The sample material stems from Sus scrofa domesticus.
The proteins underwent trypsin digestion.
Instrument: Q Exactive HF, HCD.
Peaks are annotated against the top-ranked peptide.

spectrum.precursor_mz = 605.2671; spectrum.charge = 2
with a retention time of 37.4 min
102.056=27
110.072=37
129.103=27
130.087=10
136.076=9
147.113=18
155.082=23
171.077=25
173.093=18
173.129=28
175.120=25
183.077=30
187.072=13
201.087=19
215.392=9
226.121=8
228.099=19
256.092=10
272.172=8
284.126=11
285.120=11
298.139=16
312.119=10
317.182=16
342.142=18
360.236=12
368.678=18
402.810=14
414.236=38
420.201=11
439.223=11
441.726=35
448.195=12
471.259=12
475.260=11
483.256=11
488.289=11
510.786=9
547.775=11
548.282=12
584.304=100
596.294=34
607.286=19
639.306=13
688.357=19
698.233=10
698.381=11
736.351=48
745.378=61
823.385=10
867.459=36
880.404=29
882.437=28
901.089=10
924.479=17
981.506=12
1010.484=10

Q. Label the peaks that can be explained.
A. 102.056 [a1] | 129.103 [y1-H2O] | 130.087 [y1-NH3] | 136.076 [Y immonium] | 147.113 [y1] | 173.093 [a2] | 183.077 [b2-H2O] | 201.087 [b2] | 298.139 [internal PAE] | 312.119 [b3-H2O] | 368.678 [y6²⁺] | 439.223 [y3] | 639.306 [y5] | 736.351 [y6] | 823.385 [y7] | 880.404 [y8]

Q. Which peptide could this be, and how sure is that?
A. EAEGSPAEYEK (confidence 99%)